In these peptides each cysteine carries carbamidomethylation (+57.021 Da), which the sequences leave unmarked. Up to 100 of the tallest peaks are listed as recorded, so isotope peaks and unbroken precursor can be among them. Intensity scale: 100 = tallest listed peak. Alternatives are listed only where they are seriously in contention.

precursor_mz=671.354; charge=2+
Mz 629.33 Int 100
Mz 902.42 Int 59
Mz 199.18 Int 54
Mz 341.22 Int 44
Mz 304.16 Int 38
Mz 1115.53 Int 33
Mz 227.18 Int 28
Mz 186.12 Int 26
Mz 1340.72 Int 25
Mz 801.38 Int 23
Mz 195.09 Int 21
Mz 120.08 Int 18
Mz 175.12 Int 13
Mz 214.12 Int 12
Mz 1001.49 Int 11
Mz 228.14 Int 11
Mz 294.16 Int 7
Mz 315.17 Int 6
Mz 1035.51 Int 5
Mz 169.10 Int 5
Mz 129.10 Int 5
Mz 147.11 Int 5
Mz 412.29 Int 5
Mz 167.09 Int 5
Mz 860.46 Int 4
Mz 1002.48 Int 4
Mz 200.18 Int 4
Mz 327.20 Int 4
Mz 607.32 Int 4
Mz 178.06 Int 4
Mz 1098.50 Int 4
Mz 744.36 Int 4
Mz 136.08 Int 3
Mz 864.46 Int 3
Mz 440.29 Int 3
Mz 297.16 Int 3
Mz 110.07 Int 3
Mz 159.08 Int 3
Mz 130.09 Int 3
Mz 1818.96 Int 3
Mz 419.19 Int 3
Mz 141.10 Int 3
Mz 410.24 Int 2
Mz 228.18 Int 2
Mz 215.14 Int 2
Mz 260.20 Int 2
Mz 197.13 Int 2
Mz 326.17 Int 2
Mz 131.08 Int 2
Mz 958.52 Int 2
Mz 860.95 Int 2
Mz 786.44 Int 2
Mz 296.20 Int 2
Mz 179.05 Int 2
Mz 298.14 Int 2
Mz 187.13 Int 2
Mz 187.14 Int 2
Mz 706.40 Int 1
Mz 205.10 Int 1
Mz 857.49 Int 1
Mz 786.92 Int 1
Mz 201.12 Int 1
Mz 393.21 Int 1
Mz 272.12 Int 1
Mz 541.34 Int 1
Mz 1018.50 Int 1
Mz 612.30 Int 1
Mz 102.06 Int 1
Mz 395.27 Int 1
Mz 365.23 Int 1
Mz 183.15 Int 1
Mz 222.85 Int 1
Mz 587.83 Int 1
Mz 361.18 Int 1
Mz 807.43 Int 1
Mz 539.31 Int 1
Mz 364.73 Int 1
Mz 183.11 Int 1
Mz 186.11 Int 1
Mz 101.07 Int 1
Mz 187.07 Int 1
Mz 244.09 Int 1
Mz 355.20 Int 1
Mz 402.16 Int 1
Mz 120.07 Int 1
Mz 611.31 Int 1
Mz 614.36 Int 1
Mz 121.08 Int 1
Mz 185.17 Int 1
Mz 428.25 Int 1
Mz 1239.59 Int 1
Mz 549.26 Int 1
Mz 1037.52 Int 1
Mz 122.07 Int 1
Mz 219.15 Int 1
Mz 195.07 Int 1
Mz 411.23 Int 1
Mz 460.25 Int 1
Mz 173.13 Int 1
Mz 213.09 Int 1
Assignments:
y1 +R	175.12
y2 +E	304.16
y3 +D	419.19
y5 +PI	629.33
y6 +D	744.36
y7 +G	801.38
y8 +T	902.42
y9 +V	1001.49
y10 +N	1115.53
b2 +II	227.18
b3 +N	341.22
b4 +V	440.29
b5 +T	541.34
y3-NH3	402.16
y5-H2O	611.31
y5-NH3	612.30
y10-NH3	1098.50
y10-H2O++	549.26
a2	199.18
a4	412.29
int TG-CO	131.08
int TG	159.08
int VT-CO	173.13
int VT-H2O	183.11
int NV-CO	186.12
int VT	201.12
int DP	213.09
int NV	214.12
int IN	228.14
int NVT-H2O	297.16
int NVT	315.17
int DPI	326.17
int INV	327.20
int INVT	428.25
immonium E	102.06
int NV-CO isotope	187.13
a2 isotope	200.18
b2 isotope	228.18
Top candidate: IINVTGDPIDER
Confidence in the match: 99%
PTMs: none
Matched intensity: 74%
Cleavages seen: 9 of 11
Protein: ATP synthase subunit beta (SMACR_04164, A0A8S8ZKG8)
Species: Sordaria macrospora
Stretches of unproven order: P8-I9

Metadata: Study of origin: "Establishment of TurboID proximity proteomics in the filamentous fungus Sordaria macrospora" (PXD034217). Taxonomy: Sordaria macrospora. Conditions of this sample: material: mycelium; medium: Sordaria Westergaard's medium with 50 nM biotin and 40 mg/L arginine; time: 4 days growth; treatment: biotin boost 10 µM, 30 min; extract: biotin affinity purification (Strep-Tactin). The peptides result from digestion with trypsin. The instrument used was Q Exactive HF. These are deconvoluted peaks, so an ion of higher charge, the precursor included, can appear at its 1+ m/z.